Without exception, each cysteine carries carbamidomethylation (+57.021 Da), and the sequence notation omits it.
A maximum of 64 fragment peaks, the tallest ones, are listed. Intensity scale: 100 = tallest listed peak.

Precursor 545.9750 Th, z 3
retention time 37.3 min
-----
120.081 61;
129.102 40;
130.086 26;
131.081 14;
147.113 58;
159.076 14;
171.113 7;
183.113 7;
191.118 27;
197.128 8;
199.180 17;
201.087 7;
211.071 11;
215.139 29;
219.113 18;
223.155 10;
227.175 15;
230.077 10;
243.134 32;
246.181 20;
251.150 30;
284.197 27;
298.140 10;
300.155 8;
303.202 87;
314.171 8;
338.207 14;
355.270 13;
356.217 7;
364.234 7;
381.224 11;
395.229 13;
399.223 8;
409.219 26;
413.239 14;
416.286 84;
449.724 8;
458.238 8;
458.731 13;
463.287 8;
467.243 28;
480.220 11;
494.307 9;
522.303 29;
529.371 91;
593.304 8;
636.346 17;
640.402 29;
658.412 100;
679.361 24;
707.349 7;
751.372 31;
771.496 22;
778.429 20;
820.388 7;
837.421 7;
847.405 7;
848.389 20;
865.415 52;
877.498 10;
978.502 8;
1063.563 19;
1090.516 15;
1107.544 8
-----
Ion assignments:
  147.113 y1
  246.181 y2
  303.202 y3
  416.286 y4
  529.371 y5
  658.412 y6
  771.496 y7
  159.076 b2
  409.219 b4
  522.303 b5
  636.346 b6
  751.372 b7
  865.415 b8
  978.502 b9
  1107.544 b10
  129.102 y1-H2O
  130.086 y1-NH3
  640.402 y6-H2O
  847.405 b8-H2O
  848.389 b8-NH3
  1090.516 b10-NH3
  131.081 a2
  381.224 a4
  494.307 a5
  837.421 a8
  171.113 internal-LG
  197.128 internal-TL-H2O
  199.180 internal-IL-CO
  215.139 internal-TL
  223.155 internal-LH-CO
  227.175 internal-IL
  230.077 internal-ND
  243.134 internal-LE
  251.150 internal-LH
  284.197 internal-ILG
  338.207 internal-LEI-H2O
  356.217 internal-LEI
  364.234 internal-LHL
  413.239 internal-EILG
  480.220 internal-HLND
Proposed sequence: GTLHLNDNLEILGVK (0.99)
Modifications: none
Chemical formula: C72H122N20O23
Theoretical neutral mass: 1634.8992 Da
Matched intensity: 75%
Bond coverage: 12 of 14
Measured neutral mass: 1634.903 Da
Residues the ladder does not order: G1-T2, L3-H4

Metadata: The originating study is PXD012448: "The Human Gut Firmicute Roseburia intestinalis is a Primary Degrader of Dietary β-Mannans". Taxon: Roseburia intestinalis L1-82. Sample conditions: strain: L1-82; genome: PRJNA30005; medium: YCFA with 0.5% glucose; time: mid-exponential phase. Protease: trypsin. Run on Q Exactive, fragmented with HCD.